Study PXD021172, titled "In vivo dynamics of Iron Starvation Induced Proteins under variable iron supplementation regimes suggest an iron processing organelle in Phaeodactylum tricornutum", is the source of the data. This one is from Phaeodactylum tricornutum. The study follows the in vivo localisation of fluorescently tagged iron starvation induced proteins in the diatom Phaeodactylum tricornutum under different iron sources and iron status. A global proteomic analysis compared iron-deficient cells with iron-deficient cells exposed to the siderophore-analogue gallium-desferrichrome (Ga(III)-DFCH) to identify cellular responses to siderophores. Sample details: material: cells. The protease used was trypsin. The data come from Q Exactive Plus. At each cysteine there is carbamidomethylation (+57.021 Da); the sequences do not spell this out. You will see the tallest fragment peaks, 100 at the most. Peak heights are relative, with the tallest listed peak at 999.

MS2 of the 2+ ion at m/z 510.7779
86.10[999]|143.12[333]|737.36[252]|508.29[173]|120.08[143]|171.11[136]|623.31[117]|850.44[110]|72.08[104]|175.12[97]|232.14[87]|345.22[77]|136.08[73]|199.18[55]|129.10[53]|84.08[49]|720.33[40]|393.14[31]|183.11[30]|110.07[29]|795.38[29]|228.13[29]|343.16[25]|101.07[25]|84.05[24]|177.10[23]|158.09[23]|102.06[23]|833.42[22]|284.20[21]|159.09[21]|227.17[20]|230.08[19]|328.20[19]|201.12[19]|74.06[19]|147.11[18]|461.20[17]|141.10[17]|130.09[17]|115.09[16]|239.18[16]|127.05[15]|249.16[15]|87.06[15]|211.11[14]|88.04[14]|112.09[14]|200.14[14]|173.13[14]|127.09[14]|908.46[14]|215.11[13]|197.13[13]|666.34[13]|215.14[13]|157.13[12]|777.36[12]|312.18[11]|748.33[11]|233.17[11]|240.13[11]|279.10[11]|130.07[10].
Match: GLLNDYLGR
Confidence: 0.99
Chemical formula: C45H73N13O14
Precursor error: +1.2 ppm
Bond coverage: 7 of 8
Protein match: Nicastrin (PHATRDRAFT_43532, B7FSJ4)
Protein positions: 630-638
Observed mass: 1019.541 Da
Peaks accounted for: 86.10 imm(L/I), 143.12 a2, 737.36 y6, 508.29 y4, 171.11 b2, 623.31 y5, 850.44 y7, 175.12 y1, 232.14 y2, 345.22 y3, 136.08 imm(Y), 199.18 int LL-CO, 720.33 y6-NH3, 393.14 int NDY, 228.13 int LN, 343.16 int LND, 158.09 y1-NH3, 833.42 y7-NH3, 284.20 b3, 227.17 int LL, 230.08 int ND, 328.20 y3-NH3, 87.06 imm(N), 88.04 imm(D), 112.09 imm(R-NH3), 200.14 int LN-CO, 215.11 y2-NH3, 279.10 int DY